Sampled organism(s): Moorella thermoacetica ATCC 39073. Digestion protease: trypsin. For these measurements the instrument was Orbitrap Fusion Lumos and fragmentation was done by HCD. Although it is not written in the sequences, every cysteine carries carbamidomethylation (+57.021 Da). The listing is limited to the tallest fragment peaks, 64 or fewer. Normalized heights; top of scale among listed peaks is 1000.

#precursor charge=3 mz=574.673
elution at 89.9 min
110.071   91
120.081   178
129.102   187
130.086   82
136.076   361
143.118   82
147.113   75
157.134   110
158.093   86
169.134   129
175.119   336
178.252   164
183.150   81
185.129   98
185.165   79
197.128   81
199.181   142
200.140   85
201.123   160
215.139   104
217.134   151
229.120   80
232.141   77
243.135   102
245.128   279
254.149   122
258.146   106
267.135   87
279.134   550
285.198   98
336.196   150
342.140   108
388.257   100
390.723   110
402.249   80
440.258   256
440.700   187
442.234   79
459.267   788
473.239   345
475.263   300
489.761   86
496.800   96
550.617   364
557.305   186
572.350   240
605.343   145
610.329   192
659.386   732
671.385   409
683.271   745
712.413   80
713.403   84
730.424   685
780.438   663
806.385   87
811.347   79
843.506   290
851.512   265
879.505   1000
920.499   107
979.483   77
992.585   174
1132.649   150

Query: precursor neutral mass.
1720.997 Da, i.e. (m/z − 1.00728) × 3.

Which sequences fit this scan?
LRPQDLGVLASLGINR
Conf.: very high

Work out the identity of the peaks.
879.51 is b8, 459.27 is y4, 659.39 is y6, 730.42 is y7, 780.44 is b7, 175.12 is y1, 843.51 is y8, 851.51 is a8, 440.26 is b8++, 572.35 is y5, 610.33 is b5, 992.59 is b9, 201.12 is SL internal, 1132.65 is b11-H2O, 605.34 is y12-H2O++, 157.13 is LA-CO internal, 390.72 is b7++, 258.15 is SLG internal, 185.13 is LA internal, 496.80 is b9++, 158.09 is y1-NH3, 713.40 is y7-NH3, 712.41 is y7-H2O, 229.12 is DL internal, 402.25 is y3, 442.23 is y4-NH3

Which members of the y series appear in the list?
y1, y3, y4, y5, y6, y7 and y8.

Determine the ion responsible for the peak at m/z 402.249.
The identity of the m/z 402.249 peak is y3: the last 3 residues (INR), charge 1+.

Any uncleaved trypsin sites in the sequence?
None were missed.

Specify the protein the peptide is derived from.
Molybdopterin molybdenumtransferase (Moth_2137, Q2RGL0), residues 162 to 177; it is shared, with other genes numbering 1.